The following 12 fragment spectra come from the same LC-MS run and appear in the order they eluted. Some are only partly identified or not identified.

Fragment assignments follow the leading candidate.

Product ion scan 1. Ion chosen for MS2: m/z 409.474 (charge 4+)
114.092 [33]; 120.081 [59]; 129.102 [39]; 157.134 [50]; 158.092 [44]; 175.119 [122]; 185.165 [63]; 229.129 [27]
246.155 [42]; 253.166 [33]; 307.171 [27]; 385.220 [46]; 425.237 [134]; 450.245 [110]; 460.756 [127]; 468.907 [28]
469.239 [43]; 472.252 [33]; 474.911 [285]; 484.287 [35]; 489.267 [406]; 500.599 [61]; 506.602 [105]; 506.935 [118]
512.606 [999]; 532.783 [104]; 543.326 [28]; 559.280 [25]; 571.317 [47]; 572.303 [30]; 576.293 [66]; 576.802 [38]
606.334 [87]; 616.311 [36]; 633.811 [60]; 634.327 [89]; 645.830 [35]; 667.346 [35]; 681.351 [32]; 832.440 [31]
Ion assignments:
mz,ion
120.081,Imm-F
158.092,y1-NH3
175.119,y1
185.165,a2
229.129,y2-NH3
246.155,y2
385.220,int(LRD)
425.237,y8++
450.245,y4
460.756,y9++
472.252,int(LRDS)
474.911,y14+++
484.287,b4
489.267,y10++
512.606,y15+++
532.783,y11++
543.326,a5
571.317,b5
576.293,y12++
606.334,y6
633.811,y13++
832.440,y8-NH3
Best candidate: VLRDSSGASRGVGFAR, near certain, 99%
Species: Mus musculus

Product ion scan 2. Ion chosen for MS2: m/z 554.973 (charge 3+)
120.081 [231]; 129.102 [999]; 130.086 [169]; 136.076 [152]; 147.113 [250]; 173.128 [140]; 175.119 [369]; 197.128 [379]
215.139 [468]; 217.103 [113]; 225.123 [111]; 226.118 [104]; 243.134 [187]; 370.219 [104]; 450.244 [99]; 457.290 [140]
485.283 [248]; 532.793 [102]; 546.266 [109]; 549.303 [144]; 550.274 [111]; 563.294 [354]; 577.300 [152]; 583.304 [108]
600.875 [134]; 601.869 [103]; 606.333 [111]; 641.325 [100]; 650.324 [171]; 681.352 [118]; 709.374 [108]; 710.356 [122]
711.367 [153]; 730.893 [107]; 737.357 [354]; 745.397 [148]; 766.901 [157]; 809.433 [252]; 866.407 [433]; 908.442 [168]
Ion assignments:
mz,ion
120.081,Imm-F
175.119,y1
370.219,int(RGVG)
450.244,y4
532.793,y11++
549.303,y5
583.304,y12++
606.333,y6
709.374,b14++
710.356,y14-NH3++
745.397,y7-NH3
766.901,y15-NH3++
Best candidate: ILRDTSGASRGVGFAR, very likely, 90%
Species: Mus musculus

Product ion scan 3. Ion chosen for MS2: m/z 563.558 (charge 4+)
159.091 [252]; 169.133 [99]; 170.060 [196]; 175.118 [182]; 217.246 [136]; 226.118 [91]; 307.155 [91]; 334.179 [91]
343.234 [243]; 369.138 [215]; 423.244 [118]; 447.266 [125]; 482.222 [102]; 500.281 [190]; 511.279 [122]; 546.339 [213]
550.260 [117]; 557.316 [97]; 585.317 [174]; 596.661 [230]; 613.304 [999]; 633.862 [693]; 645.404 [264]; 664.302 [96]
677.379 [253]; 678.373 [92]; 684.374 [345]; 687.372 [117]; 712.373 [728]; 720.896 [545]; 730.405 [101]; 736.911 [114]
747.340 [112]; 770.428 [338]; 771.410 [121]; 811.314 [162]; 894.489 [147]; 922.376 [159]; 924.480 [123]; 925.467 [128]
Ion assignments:
mz,ion
307.155,b6++
343.234,y3
613.304,b6
633.862,y12++
677.379,y13++
684.374,a7
712.373,b7
720.896,y14++
770.428,y15++
Best candidate: RPTSNGVVSSPNSTSRPALPVK, very likely, 90%
Species: Mus musculus

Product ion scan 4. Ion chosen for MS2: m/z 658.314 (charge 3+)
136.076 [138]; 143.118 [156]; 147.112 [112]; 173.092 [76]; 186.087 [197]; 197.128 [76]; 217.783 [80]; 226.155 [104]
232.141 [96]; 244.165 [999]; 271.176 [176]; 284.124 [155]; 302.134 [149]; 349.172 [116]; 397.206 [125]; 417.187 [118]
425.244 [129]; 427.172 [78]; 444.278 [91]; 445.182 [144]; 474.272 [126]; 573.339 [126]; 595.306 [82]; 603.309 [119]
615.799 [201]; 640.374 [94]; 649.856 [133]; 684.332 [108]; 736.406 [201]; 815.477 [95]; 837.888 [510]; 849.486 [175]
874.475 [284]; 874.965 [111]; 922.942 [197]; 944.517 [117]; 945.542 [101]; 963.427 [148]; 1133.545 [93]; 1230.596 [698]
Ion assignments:
mz,ion
136.076,Imm-Y
186.087,b3
232.141,y2
445.182,int(GYSH)
474.272,y4
603.309,y5
615.799,y12++
684.332,y13++
837.888,y16++
922.942,y18++
963.427,y9
1133.545,y11
1230.596,y12
Best candidate: GAGLGYSHPGLGSSEEIEGR, near certain, 99%
Species: Mus musculus

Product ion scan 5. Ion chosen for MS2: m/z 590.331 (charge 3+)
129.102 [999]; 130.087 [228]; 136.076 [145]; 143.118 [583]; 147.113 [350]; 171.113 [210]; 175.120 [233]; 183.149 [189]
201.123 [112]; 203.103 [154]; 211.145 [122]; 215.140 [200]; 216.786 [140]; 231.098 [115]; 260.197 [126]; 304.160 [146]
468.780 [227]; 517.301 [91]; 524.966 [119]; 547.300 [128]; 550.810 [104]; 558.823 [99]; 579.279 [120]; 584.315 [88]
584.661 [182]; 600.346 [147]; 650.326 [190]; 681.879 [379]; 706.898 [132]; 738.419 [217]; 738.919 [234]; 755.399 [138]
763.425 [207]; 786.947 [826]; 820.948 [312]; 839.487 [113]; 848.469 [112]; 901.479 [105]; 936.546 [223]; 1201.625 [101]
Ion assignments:
mz,ion
129.102,y1-H2O
130.087,y1-NH3
147.113,y1
260.197,y2
584.661,precursor-NH3+++
650.326,b12++
755.399,b14++
820.948,y15++
Best candidate: KDLEEAEGRLASPLLK, very likely, 90%
Species: Mus musculus

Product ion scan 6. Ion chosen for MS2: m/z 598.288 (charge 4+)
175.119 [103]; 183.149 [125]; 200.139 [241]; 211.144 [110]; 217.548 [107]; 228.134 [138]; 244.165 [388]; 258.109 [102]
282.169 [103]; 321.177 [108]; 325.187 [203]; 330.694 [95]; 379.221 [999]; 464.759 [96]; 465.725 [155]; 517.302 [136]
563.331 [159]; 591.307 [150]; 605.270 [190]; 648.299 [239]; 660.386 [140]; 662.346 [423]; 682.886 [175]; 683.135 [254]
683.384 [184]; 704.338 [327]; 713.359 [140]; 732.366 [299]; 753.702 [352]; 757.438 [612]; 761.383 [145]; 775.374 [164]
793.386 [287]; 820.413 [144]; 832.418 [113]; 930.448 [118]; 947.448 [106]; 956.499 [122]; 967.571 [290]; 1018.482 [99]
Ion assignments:
mz,ion
175.119,y1
465.725,y8++
591.307,y5
662.346,y6
713.359,y13++
753.702,y21+++
775.374,y7-H2O
793.386,y7
930.448,y8
Best candidate: MGSSIERM(ox)GPLGLDHMASSIER, toss-up, 55% / M(ox)GSSIERMGPLGLDHMASSIER, long shot, 35%
Too few site-determining ions to place the modification firmly.
Species: Mus musculus
Likely also present: NLPLPPPPPPR [z=2] - b2 228.134, b3 325.187, y5 563.331, y6 660.386, y7 757.438, y9 967.571

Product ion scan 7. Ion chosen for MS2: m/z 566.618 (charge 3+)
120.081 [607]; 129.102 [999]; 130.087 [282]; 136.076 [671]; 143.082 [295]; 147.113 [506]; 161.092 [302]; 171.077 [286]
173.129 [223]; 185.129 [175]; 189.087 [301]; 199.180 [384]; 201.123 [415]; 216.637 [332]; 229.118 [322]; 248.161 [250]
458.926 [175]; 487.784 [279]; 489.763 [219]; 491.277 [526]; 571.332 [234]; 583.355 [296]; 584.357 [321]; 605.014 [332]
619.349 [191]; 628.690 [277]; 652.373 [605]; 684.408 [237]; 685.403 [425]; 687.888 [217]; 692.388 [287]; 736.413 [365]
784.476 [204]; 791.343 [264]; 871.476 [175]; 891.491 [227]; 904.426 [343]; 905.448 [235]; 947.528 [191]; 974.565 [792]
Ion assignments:
mz,ion
120.081,Imm-F
129.102,y1-H2O
130.087,y1-NH3
147.113,y1
161.092,a2
171.077,b2-H2O
189.087,b2
487.784,y8++
974.565,y8
Best candidate: STESSMTPDLLNFKK, toss-up, 60% / other, toss-up, 40%

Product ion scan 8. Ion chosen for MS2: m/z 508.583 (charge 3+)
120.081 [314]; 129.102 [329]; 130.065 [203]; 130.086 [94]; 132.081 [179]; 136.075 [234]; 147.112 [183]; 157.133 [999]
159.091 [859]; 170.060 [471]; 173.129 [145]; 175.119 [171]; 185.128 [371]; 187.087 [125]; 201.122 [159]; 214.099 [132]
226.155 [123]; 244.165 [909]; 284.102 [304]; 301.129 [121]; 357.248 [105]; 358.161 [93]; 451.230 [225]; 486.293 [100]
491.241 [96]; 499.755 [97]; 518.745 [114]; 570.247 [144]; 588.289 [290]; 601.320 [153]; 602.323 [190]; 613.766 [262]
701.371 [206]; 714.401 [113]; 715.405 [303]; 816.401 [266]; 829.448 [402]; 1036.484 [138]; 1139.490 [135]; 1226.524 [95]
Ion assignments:
mz,ion
120.081,Imm-F
136.075,Imm-Y
157.133,a2
175.119,y1
185.128,b2
451.230,y3
518.745,y8++
570.247,y9++
588.289,y4
613.766,y10++
701.371,y5
816.401,y6
1036.484,y8
1139.490,y9
1226.524,y10
Best candidate: AILSCGYDLHFER, near certain, 99%
Species: Mus musculus
Likely also present: WNLDELPK [z=2] - y1 147.112, y2 244.165, b2 301.129, y3 357.248, y4 486.293, y5 601.320, y6 714.401

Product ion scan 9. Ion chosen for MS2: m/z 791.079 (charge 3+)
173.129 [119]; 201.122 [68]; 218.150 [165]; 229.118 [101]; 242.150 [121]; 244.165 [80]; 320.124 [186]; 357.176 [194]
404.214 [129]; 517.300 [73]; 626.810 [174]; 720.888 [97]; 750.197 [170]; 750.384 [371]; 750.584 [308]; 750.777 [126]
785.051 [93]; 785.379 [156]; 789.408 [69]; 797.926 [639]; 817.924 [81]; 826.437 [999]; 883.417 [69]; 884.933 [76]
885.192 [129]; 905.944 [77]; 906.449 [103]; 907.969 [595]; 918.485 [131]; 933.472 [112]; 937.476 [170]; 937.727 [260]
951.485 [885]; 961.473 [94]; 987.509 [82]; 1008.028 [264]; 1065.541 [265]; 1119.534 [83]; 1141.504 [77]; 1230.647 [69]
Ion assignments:
mz,ion
173.129,int(LS-CO)
201.122,int(LS)
229.118,int(LD)
242.150,b3
357.176,b4
720.888,y12++
789.408,y14-NH3++
797.926,y14++
817.924,y15-NH3++
826.437,y15++
907.969,y16++
951.485,y17++
987.509,y8
1008.028,y18++
1065.541,y19++
Best candidate: GALDLSYGPGPSLRPQNVTSWR, very likely, 90%
Species: Mus musculus

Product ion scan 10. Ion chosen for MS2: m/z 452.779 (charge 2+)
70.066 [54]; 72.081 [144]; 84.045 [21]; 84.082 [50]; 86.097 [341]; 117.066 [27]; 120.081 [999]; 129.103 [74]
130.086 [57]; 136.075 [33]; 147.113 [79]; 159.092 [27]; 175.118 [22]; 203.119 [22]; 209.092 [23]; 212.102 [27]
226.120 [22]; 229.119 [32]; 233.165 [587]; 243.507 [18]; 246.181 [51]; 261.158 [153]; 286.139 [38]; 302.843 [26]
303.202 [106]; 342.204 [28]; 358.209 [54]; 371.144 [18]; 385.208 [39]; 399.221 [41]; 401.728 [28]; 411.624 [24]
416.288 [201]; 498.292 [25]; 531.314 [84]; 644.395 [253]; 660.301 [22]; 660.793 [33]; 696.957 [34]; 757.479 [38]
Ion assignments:
mz,ion
72.081,Imm-V
84.082,Imm-K-NH3
86.097,Imm-L/I
120.081,Imm-F
129.103,y1-H2O
130.086,y1-NH3
147.113,y1
229.119,int(ID)
233.165,a2
246.181,y2
261.158,b2
286.139,int(DIG)
303.202,y3
342.204,int(LID)
385.208,int(DIGV)
399.221,int(IDIG)
416.288,y4
531.314,y5
644.395,y6
757.479,y7
Best candidate: FLIDIGVK, near certain, 99%
Species: Mus musculus

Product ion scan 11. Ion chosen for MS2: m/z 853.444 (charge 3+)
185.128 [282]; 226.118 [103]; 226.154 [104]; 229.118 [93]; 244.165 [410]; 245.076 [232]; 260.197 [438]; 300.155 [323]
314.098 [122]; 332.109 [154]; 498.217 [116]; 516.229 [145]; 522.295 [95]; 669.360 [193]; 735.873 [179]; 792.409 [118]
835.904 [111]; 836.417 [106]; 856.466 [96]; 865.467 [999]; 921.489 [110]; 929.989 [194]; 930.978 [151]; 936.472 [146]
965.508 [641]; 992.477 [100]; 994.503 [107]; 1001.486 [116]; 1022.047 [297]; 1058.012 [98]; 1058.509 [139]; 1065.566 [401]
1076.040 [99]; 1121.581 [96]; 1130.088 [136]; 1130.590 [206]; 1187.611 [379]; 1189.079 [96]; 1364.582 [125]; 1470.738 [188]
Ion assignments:
mz,ion
185.128,b2
229.118,int(LD)
245.076,int(DE)
260.197,y2
300.155,b3
314.098,int(DES-H2O)
332.109,int(DES)
498.217,b5-H2O
516.229,b5
522.295,y4
669.360,y5
856.466,y14-H2O++
865.467,y14++
929.989,y15++
936.472,b17-H2O++
965.508,y16++
1022.047,y17++
1065.566,y18++
1121.581,y19-NH3++
1130.088,y19++
1130.590,y19++ M+1
1187.611,y20++
Best candidate: ALDESLAEPHLEDRTLVFFDLK, very likely, 90%
Species: Mus musculus

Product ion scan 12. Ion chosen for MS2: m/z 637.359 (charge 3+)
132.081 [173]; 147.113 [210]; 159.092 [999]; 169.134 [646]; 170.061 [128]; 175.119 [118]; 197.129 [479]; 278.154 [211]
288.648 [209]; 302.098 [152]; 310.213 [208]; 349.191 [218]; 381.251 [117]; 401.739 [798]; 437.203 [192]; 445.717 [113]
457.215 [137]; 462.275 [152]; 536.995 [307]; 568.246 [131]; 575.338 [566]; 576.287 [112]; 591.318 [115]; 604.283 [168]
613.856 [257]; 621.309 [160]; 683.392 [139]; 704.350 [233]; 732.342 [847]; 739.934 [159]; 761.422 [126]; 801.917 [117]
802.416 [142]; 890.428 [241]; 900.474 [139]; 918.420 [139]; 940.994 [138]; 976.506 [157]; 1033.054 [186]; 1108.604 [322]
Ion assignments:
mz,ion
175.119,y1
302.098,b3
310.213,int(PVL)
401.739,y7++
536.995,y14+++
575.338,y15+++
613.856,y11++
683.392,y12-NH3++
739.934,y13-NH3++
900.474,y8-NH3
1108.604,b10
Best candidate: ADDLLRPVLDMLRGVAR, very likely, 90%
Species: Mus musculus
Likely also present: GERNFQWPVLAFVIQHHDLEGLEIAMK [z=5] - y1 147.113, y2 278.154, y3 349.191, b4 457.215, y4 462.275, y5 591.318, b5 604.283, b6 732.342, y7 761.422, b7 918.420

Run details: Material from Mus musculus was analysed. NP40 lysis; anti-ARAF immunoprecipitation with protein-A magnetic beads; on-bead trypsin/LysC digestion; C18 StageTip desalting; nanoLC on a 50 cm C18 column; Q Exactive HF-X, data-dependent top-20 HCD, label-free. Sample conditions: strain: NRAS-mutated mouse melanoma cells; material: cultured melanoma cells; medium: HAM F-12 with 10% fetal bovine serum; extract: anti-ARAF immunoprecipitation, on-bead tryptic digest. Peptides were produced with trypsin as the protease. How were the spectra acquired? On Q Exactive HF-X, using HCD.